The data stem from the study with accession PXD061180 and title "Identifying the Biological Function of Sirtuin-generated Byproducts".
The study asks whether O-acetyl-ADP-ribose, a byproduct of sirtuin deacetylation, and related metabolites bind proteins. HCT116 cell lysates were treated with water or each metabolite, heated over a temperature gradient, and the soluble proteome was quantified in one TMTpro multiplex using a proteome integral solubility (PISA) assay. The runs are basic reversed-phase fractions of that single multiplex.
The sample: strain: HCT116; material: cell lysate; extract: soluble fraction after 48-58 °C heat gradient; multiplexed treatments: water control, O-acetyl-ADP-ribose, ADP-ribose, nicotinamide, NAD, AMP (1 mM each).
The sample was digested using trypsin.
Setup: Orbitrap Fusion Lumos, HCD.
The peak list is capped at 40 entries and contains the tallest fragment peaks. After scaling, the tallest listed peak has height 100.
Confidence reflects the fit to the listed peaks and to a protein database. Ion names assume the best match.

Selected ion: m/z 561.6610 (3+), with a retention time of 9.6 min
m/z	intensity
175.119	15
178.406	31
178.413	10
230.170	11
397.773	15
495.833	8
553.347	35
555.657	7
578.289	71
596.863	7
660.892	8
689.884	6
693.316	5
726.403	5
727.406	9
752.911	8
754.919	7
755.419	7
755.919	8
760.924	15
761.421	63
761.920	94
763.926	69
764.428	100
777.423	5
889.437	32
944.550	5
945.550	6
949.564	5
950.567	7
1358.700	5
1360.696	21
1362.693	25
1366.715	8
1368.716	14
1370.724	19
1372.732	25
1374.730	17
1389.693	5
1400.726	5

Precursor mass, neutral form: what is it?
The m/z less the proton mass (1.00728), all multiplied by 3, is 1681.961 Da.

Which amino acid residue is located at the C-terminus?
That is arginine (R).

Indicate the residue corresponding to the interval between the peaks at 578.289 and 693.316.
A gap of 115.027 fits aspartate (D), residue mass 115.027.

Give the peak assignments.
175.12 [y1 +R], 578.29 [y5], 693.32 [y6 +D], 889.44 [y8 +PV], 397.77 [b2^2 +[TMTpro]-GK[TMTpro]], 495.83 [b4^2 +PV], 553.35 [b5^2 +D], 596.86 [b6^2 +S], 660.89 [b7^2 +Q], 555.66 [prec-H2O^3]

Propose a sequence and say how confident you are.
[TMTpro]-GK[TMTpro]PVDSQTSR, 99%

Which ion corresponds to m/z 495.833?
That's b4^2 at m/z 495.833, in other words the first 4 residues (GKPV), charge 2+.

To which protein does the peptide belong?
HBS1-like protein (HBS1L, Q9Y450), residues 144 to 153.